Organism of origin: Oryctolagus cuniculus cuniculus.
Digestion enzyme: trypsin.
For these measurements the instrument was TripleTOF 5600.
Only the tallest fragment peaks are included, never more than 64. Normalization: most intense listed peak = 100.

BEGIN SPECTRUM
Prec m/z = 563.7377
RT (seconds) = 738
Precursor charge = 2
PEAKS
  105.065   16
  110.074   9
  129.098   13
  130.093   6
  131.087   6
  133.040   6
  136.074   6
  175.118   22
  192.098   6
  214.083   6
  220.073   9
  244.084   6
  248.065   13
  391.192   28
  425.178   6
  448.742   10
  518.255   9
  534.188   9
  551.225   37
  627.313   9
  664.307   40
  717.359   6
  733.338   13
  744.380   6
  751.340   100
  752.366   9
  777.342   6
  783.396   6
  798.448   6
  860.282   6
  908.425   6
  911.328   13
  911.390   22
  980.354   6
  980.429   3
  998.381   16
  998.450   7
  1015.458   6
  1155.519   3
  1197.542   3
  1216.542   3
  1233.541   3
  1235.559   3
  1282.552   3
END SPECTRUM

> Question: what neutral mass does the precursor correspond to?
1125.461 Da, where the mass equals 2 times (m/z − 1.00728).

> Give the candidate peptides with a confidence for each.
- GASC[+57.0215]SLC[+57.0215]SER, 0.99

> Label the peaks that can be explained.
175.118 [y1] | 391.192 [y3] | 551.225 [y4] | 664.307 [y5] | 751.340 [y6]

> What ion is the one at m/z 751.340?
The peak at m/z 751.340 is y6: the last 6 residues (SLCSER), charge 1+.